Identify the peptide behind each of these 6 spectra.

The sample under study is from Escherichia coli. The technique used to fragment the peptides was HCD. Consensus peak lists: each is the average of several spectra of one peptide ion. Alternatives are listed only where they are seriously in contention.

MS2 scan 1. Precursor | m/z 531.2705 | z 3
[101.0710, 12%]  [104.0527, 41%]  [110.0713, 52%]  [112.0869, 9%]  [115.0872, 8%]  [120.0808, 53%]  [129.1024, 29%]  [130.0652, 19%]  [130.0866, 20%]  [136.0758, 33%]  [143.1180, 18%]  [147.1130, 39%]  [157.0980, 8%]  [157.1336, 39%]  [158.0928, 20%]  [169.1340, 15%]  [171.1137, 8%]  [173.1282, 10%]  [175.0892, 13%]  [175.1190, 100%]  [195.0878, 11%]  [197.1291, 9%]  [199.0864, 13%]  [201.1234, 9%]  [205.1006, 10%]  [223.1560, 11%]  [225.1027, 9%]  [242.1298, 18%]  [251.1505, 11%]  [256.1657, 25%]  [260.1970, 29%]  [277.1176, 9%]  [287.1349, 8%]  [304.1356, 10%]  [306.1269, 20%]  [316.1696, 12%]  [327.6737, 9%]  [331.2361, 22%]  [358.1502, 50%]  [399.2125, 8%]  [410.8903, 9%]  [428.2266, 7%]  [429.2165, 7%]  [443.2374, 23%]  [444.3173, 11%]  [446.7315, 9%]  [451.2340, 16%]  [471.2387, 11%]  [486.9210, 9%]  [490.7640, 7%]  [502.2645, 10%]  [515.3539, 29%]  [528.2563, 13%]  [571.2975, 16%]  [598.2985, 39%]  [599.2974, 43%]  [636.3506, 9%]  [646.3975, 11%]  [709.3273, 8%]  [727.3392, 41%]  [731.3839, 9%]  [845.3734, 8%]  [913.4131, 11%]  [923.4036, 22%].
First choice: YGHIGAMDTMALALK - high, 99%
Formula: C70H114N18O20S2 | Monoisotopic mass: 1590.7898 Da | Protein's organism: Escherichia coli
Labelled peaks:
[101.0710, 12%](n/a)  [104.0527, 41%](imm. M)  [110.0713, 52%](imm. H)  [112.0869, 9%](n/a)  [115.0872, 8%](n/a)  [120.0808, 53%](n/a)  [129.1024, 29%](y1-H2O)  [130.0652, 19%](n/a)  [130.0866, 20%](y1-NH3)  [136.0758, 33%](imm. Y)  [143.1180, 18%](n/a)  [147.1130, 39%](y1)  [157.0980, 8%](n/a)  [157.1336, 39%](n/a)  [158.0928, 20%](n/a)  [169.1340, 15%](n/a)  [171.1137, 8%](n/a)  [173.1282, 10%](n/a)  [175.0892, 13%](n/a)  [175.1190, 100%](n/a)  [195.0878, 11%](n/a)  [197.1291, 9%](n/a)  [199.0864, 13%](n/a)  [201.1234, 9%](n/a)  [205.1006, 10%](n/a)  [223.1560, 11%](n/a)  [225.1027, 9%](n/a)  [242.1298, 18%](n/a)  [251.1505, 11%](n/a)  [256.1657, 25%](internal ALA)  [260.1970, 29%](y2)  [277.1176, 9%](n/a)  [287.1349, 8%](n/a)  [304.1356, 10%](internal TMA)  [306.1269, 20%](n/a)  [316.1696, 12%](internal MAL)  [327.6737, 9%](n/a)  [331.2361, 22%](y3)  [358.1502, 50%](b3)  [399.2125, 8%](n/a)  [410.8903, 9%](n/a)  [428.2266, 7%](n/a)  [429.2165, 7%](n/a)  [443.2374, 23%](a4)  [444.3173, 11%](y4)  [446.7315, 9%](n/a)  [451.2340, 16%](n/a)  [471.2387, 11%](b4)  [486.9210, 9%](n/a)  [490.7640, 7%](n/a)  [502.2645, 10%](n/a)  [515.3539, 29%](y5)  [528.2563, 13%](b5)  [571.2975, 16%](a6)  [598.2985, 39%](n/a)  [599.2974, 43%](b6)  [636.3506, 9%](n/a)  [646.3975, 11%](y6)  [709.3273, 8%](n/a)  [727.3392, 41%](n/a)  [731.3839, 9%](n/a)  [845.3734, 8%](b8)  [913.4131, 11%](n/a)  [923.4036, 22%](n/a).

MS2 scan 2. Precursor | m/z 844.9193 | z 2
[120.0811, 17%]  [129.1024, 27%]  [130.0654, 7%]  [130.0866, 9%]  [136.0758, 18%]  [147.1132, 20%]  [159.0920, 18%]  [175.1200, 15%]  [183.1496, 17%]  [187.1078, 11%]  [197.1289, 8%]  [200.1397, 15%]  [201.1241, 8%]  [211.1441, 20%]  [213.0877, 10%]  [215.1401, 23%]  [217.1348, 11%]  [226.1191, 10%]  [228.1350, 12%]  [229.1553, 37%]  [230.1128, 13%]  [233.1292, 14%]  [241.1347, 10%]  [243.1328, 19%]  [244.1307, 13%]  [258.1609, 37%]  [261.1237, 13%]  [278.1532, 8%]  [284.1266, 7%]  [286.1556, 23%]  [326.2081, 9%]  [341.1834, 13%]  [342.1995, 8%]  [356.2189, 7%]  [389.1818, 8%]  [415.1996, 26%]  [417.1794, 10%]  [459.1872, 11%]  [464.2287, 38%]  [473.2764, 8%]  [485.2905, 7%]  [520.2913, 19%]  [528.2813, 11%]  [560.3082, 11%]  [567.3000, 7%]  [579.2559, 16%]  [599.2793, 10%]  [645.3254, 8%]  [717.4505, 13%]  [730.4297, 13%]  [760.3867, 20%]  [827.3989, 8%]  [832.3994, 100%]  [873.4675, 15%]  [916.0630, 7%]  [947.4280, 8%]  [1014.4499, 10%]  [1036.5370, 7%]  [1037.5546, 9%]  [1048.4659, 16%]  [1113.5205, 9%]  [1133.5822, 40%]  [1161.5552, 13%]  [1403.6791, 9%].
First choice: WVELLTDPGVN[+0.9840]GMTR - high, 99%
Formula: C74H117N19O24S | Monoisotopic mass: 1687.8240 Da
Labelled peaks:
[120.0811, 17%](n/a)  [129.1024, 27%](n/a)  [130.0654, 7%](n/a)  [130.0866, 9%](n/a)  [136.0758, 18%](n/a)  [147.1132, 20%](n/a)  [159.0920, 18%](imm. W)  [175.1200, 15%](y1)  [183.1496, 17%](n/a)  [187.1078, 11%](n/a)  [197.1289, 8%](n/a)  [200.1397, 15%](n/a)  [201.1241, 8%](n/a)  [211.1441, 20%](n/a)  [213.0877, 10%](n/a)  [215.1401, 23%](n/a)  [217.1348, 11%](n/a)  [226.1191, 10%](n/a)  [228.1350, 12%](n/a)  [229.1553, 37%](n/a)  [230.1128, 13%](n/a)  [233.1292, 14%](n/a)  [241.1347, 10%](n/a)  [243.1328, 19%](n/a)  [244.1307, 13%](n/a)  [258.1609, 37%](a2)  [261.1237, 13%](n/a)  [278.1532, 8%](n/a)  [284.1266, 7%](n/a)  [286.1556, 23%](b2)  [326.2081, 9%](n/a)  [341.1834, 13%](n/a)  [342.1995, 8%](internal VEL)  [356.2189, 7%](internal ELL)  [389.1818, 8%](n/a)  [415.1996, 26%](b3)  [417.1794, 10%](n/a)  [459.1872, 11%](n/a)  [464.2287, 38%](y4)  [473.2764, 8%](n/a)  [485.2905, 7%](n/a)  [520.2913, 19%](n/a)  [528.2813, 11%](b4)  [560.3082, 11%](n/a)  [567.3000, 7%](n/a)  [579.2559, 16%](y5)  [599.2793, 10%](n/a)  [645.3254, 8%](n/a)  [717.4505, 13%](n/a)  [730.4297, 13%](n/a)  [760.3867, 20%](n/a)  [827.3989, 8%](n/a)  [832.3994, 100%](y8)  [873.4675, 15%](n/a)  [916.0630, 7%](n/a)  [947.4280, 8%](y9)  [1014.4499, 10%](n/a)  [1036.5370, 7%](n/a)  [1037.5546, 9%](n/a)  [1048.4659, 16%](y10)  [1113.5205, 9%](n/a)  [1133.5822, 40%](n/a)  [1161.5552, 13%](y11)  [1403.6791, 9%](y13).

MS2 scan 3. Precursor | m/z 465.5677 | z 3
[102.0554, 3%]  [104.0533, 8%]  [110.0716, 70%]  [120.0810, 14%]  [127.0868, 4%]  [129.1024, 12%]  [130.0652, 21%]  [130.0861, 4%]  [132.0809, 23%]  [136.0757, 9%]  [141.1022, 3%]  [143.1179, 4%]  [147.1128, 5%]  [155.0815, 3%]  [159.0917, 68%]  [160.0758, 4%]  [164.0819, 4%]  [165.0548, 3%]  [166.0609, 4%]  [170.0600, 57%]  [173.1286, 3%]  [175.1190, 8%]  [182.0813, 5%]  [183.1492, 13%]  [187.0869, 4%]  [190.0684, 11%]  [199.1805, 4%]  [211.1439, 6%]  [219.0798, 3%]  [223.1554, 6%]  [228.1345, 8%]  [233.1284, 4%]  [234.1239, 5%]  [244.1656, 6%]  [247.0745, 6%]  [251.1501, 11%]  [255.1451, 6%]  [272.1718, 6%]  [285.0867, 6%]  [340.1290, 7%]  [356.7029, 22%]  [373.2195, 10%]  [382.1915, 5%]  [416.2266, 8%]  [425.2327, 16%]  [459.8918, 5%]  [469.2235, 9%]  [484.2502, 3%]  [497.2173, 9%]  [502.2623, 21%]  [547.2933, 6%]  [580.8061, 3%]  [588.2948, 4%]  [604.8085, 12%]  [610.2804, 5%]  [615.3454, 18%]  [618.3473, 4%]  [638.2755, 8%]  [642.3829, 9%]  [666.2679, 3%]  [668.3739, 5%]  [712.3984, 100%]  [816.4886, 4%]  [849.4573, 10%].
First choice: WN[+0.9840]MLHPLETPR - high, 99%
Formula: C63H95N17O17S | Monoisotopic mass: 1393.6813 Da | Protein's organism: Escherichia coli
Labelled peaks:
[102.0554, 3%](imm. E)  [104.0533, 8%](imm. M)  [110.0716, 70%](imm. H)  [120.0810, 14%](n/a)  [127.0868, 4%](n/a)  [129.1024, 12%](n/a)  [130.0652, 21%](n/a)  [130.0861, 4%](n/a)  [132.0809, 23%](n/a)  [136.0757, 9%](n/a)  [141.1022, 3%](n/a)  [143.1179, 4%](n/a)  [147.1128, 5%](n/a)  [155.0815, 3%](n/a)  [159.0917, 68%](imm. W)  [160.0758, 4%](n/a)  [164.0819, 4%](n/a)  [165.0548, 3%](n/a)  [166.0609, 4%](n/a)  [170.0600, 57%](n/a)  [173.1286, 3%](n/a)  [175.1190, 8%](y1)  [182.0813, 5%](n/a)  [183.1492, 13%](internal PL-CO)  [187.0869, 4%](n/a)  [190.0684, 11%](n/a)  [199.1805, 4%](n/a)  [211.1439, 6%](internal PL)  [219.0798, 3%](internal N[+0.9840]M-CO)  [223.1554, 6%](internal LH-CO)  [228.1345, 8%](n/a)  [233.1284, 4%](n/a)  [234.1239, 5%](n/a)  [244.1656, 6%](n/a)  [247.0745, 6%](internal N[+0.9840]M)  [251.1501, 11%](internal LH)  [255.1451, 6%](y2-NH3)  [272.1718, 6%](y2)  [285.0867, 6%](b2-NH3)  [340.1290, 7%](n/a)  [356.7029, 22%](y6(2+))  [373.2195, 10%](y3)  [382.1915, 5%](internal MLH)  [416.2266, 8%](y7-H2O(2+))  [425.2327, 16%](y7(2+))  [459.8918, 5%](parent-NH3(3+))  [469.2235, 9%](n/a)  [484.2502, 3%](y4-H2O)  [497.2173, 9%](internal N[+0.9840]MLH)  [502.2623, 21%](y4)  [547.2933, 6%](y9(2+))  [580.8061, 3%](n/a)  [588.2948, 4%](n/a)  [604.8085, 12%](y10(2+))  [610.2804, 5%](n/a)  [615.3454, 18%](y5)  [618.3473, 4%](n/a)  [638.2755, 8%](n/a)  [642.3829, 9%](n/a)  [666.2679, 3%](b5-NH3)  [668.3739, 5%](n/a)  [712.3984, 100%](y6)  [816.4886, 4%](n/a)  [849.4573, 10%](y7).

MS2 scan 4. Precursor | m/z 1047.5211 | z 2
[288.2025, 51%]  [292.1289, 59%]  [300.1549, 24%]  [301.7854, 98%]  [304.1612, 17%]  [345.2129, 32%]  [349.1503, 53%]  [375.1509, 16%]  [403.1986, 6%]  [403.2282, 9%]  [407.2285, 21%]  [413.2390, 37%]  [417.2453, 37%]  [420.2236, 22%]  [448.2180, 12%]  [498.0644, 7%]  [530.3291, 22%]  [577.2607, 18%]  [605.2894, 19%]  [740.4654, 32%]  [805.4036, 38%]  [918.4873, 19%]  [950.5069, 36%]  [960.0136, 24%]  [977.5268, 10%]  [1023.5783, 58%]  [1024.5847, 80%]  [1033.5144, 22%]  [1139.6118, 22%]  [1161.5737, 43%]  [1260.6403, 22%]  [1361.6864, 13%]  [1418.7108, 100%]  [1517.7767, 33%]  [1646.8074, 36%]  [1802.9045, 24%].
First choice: YQGVEVGTVQDISLSDDLR - high, 99%
Formula: C89H144N24O34 | Monoisotopic mass: 2093.0277 Da | Protein's organism: Escherichia coli
Labelled peaks:
[288.2025, 51%](y2)  [292.1289, 59%](b2)  [300.1549, 24%](n/a)  [301.7854, 98%](n/a)  [304.1612, 17%](n/a)  [345.2129, 32%](n/a)  [349.1503, 53%](b3)  [375.1509, 16%](n/a)  [403.1986, 6%](n/a)  [403.2282, 9%](y3)  [407.2285, 21%](n/a)  [413.2390, 37%](n/a)  [417.2453, 37%](n/a)  [420.2236, 22%](a4)  [448.2180, 12%](b4)  [498.0644, 7%](n/a)  [530.3291, 22%](n/a)  [577.2607, 18%](b5)  [605.2894, 19%](y5)  [740.4654, 32%](n/a)  [805.4036, 38%](y7)  [918.4873, 19%](y8)  [950.5069, 36%](n/a)  [960.0136, 24%](n/a)  [977.5268, 10%](n/a)  [1023.5783, 58%](n/a)  [1024.5847, 80%](n/a)  [1033.5144, 22%](y9)  [1139.6118, 22%](n/a)  [1161.5737, 43%](y10)  [1260.6403, 22%](y11)  [1361.6864, 13%](y12)  [1418.7108, 100%](y13)  [1517.7767, 33%](y14)  [1646.8074, 36%](y15)  [1802.9045, 24%](y17).

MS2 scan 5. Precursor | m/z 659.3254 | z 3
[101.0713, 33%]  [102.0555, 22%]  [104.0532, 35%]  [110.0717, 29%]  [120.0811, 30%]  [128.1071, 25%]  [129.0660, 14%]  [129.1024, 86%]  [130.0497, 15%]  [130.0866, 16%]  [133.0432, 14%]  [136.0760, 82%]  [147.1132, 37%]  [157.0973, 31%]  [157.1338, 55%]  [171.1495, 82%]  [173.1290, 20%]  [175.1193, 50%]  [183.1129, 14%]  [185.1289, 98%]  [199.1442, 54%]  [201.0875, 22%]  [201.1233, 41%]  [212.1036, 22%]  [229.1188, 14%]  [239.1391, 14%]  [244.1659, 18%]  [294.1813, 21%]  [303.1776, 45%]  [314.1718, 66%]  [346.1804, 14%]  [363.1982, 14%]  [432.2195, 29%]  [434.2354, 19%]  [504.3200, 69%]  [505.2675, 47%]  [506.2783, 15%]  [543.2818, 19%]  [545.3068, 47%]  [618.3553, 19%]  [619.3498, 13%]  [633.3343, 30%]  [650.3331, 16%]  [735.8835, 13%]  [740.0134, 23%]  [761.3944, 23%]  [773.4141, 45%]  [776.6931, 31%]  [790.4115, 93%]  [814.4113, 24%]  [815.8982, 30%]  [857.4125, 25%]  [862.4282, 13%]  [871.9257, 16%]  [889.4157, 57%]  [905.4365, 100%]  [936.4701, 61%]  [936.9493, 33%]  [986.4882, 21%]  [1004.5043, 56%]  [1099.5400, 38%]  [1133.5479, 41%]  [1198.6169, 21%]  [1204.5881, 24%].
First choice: VVM[+15.9949]C[+57.0215]SGKVYYDLLEQR - high, 99%
Formula: C86H138N22O27S2 | Monoisotopic mass: 1974.9543 Da | Protein's organism: Escherichia coli
Labelled peaks:
[101.0713, 33%](imm. Q)  [102.0555, 22%](imm. E)  [104.0532, 35%](imm. M)  [110.0717, 29%](n/a)  [120.0811, 30%](n/a)  [128.1071, 25%](n/a)  [129.0660, 14%](n/a)  [129.1024, 86%](n/a)  [130.0497, 15%](n/a)  [130.0866, 16%](n/a)  [133.0432, 14%](imm. C(cam))  [136.0760, 82%](imm. Y)  [147.1132, 37%](n/a)  [157.0973, 31%](n/a)  [157.1338, 55%](n/a)  [171.1495, 82%](a2)  [173.1290, 20%](n/a)  [175.1193, 50%](y1)  [183.1129, 14%](n/a)  [185.1289, 98%](n/a)  [199.1442, 54%](b2)  [201.0875, 22%](n/a)  [201.1233, 41%](n/a)  [212.1036, 22%](n/a)  [229.1188, 14%](n/a)  [239.1391, 14%](n/a)  [244.1659, 18%](n/a)  [294.1813, 21%](n/a)  [303.1776, 45%](y2)  [314.1718, 66%](n/a)  [346.1804, 14%](b3)  [363.1982, 14%](n/a)  [432.2195, 29%](y3)  [434.2354, 19%](n/a)  [504.3200, 69%](n/a)  [505.2675, 47%](internal YDLL)  [506.2783, 15%](internal YDLL+i)  [543.2818, 19%](n/a)  [545.3068, 47%](y4)  [618.3553, 19%](n/a)  [619.3498, 13%](n/a)  [633.3343, 30%](n/a)  [650.3331, 16%](n/a)  [735.8835, 13%](y12(2+))  [740.0134, 23%](n/a)  [761.3944, 23%](n/a)  [773.4141, 45%](y6)  [776.6931, 31%](n/a)  [790.4115, 93%](n/a)  [814.4113, 24%](n/a)  [815.8982, 30%](y13(2+))  [857.4125, 25%](y14-CH4SO(2+))  [862.4282, 13%](n/a)  [871.9257, 16%](n/a)  [889.4157, 57%](y14(2+))  [905.4365, 100%](n/a)  [936.4701, 61%](y7)  [936.9493, 33%](n/a)  [986.4882, 21%](n/a)  [1004.5043, 56%](n/a)  [1099.5400, 38%](y8)  [1133.5479, 41%](n/a)  [1198.6169, 21%](y9)  [1204.5881, 24%](n/a).

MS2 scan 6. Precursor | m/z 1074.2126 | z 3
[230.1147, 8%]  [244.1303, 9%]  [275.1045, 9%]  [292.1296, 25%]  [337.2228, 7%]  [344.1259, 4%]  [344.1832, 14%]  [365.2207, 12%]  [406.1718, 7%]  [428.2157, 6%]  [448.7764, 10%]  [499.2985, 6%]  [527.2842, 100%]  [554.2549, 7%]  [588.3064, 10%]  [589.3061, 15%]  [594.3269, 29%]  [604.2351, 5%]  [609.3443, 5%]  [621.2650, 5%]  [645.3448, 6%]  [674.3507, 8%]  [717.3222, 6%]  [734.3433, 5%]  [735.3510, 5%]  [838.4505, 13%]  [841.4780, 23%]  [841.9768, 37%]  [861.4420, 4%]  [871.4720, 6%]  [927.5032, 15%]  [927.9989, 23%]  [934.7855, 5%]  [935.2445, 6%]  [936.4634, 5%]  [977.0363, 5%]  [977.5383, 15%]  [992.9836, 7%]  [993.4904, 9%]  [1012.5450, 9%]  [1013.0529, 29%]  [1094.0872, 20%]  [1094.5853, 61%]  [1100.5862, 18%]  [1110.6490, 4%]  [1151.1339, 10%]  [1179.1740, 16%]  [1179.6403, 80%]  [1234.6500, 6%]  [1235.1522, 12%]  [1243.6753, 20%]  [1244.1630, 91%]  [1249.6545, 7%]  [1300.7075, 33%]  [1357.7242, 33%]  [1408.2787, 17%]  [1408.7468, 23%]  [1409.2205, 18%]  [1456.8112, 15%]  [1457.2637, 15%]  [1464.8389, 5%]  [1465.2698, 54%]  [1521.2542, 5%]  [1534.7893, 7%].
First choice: YQNTNIEGIYAVGDN[+0.9840]TGAVELTPVAVAAGRR - high, 99%
Formula: C139H222N40O48 | Monoisotopic mass: 3219.6160 Da | Protein's organism: Escherichia coli
Labelled peaks:
[230.1147, 8%](internal TGA)  [244.1303, 9%](n/a)  [275.1045, 9%](b2-NH3)  [292.1296, 25%](b2)  [337.2228, 7%](n/a)  [344.1259, 4%](n/a)  [344.1832, 14%](internal ELT)  [365.2207, 12%](n/a)  [406.1718, 7%](b3)  [428.2157, 6%](n/a)  [448.7764, 10%](y9(2+))  [499.2985, 6%](y10(2+))  [527.2842, 100%](n/a)  [554.2549, 7%](n/a)  [588.3064, 10%](n/a)  [589.3061, 15%](n/a)  [594.3269, 29%](n/a)  [604.2351, 5%](b5-NH3)  [609.3443, 5%](n/a)  [621.2650, 5%](b5)  [645.3448, 6%](n/a)  [674.3507, 8%](n/a)  [717.3222, 6%](b6-NH3)  [734.3433, 5%](b6)  [735.3510, 5%](n/a)  [838.4505, 13%](n/a)  [841.4780, 23%](n/a)  [841.9768, 37%](y17(2+))  [861.4420, 4%](n/a)  [871.4720, 6%](n/a)  [927.5032, 15%](n/a)  [927.9989, 23%](y19(2+))  [934.7855, 5%](n/a)  [935.2445, 6%](n/a)  [936.4634, 5%](n/a)  [977.0363, 5%](n/a)  [977.5383, 15%](y20(2+))  [992.9836, 7%](n/a)  [993.4904, 9%](n/a)  [1012.5450, 9%](n/a)  [1013.0529, 29%](y21(2+))  [1094.0872, 20%](n/a)  [1094.5853, 61%](y22(2+))  [1100.5862, 18%](n/a)  [1110.6490, 4%](n/a)  [1151.1339, 10%](y23(2+))  [1179.1740, 16%](n/a)  [1179.6403, 80%](y24(2+))  [1234.6500, 6%](n/a)  [1235.1522, 12%](y25-H2O(2+))  [1243.6753, 20%](n/a)  [1244.1630, 91%](y25(2+))  [1249.6545, 7%](n/a)  [1300.7075, 33%](y26(2+))  [1357.7242, 33%](y27(2+))  [1408.2787, 17%](y28(2+))  [1408.7468, 23%](n/a)  [1409.2205, 18%](n/a)  [1456.8112, 15%](n/a)  [1457.2637, 15%](n/a)  [1464.8389, 5%](n/a)  [1465.2698, 54%](y29(2+))  [1521.2542, 5%](n/a)  [1534.7893, 7%](n/a).